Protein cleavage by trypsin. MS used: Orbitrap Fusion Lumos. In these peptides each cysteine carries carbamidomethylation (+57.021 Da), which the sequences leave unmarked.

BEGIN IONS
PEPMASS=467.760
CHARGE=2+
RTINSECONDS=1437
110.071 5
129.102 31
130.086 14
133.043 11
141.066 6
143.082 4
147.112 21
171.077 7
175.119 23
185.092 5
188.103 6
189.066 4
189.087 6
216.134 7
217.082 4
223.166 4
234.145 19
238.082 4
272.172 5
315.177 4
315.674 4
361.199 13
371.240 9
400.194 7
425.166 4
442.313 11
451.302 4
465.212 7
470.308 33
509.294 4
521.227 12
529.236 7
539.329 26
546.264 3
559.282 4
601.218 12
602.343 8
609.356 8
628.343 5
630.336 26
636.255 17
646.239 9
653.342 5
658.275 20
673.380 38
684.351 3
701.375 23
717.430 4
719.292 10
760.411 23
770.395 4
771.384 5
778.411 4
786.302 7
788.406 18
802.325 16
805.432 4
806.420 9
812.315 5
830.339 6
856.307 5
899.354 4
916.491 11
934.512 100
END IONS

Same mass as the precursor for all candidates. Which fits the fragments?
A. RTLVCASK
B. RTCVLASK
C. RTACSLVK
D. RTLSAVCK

A, RTLVCASK.

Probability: 99%
Interpreted peaks: 934.512 -> precursor, 673.380 -> a6, 470.308 -> b4, 129.102 -> y1-18, 630.336 -> b5, 760.411 -> a7, 701.375 -> b6, 147.112 -> y1, 234.145 -> y2, 788.406 -> b7, 130.086 -> y1-17, 133.043 -> imm(C(cam)), 442.313 -> a4, 371.240 -> b3, 602.343 -> a5, 216.134 -> y2-18, 465.212 -> y4, 771.384 -> b7-17, 770.395 -> b7-18, 778.411 -> y7, 315.674 -> b5^2, 684.351 -> b6-17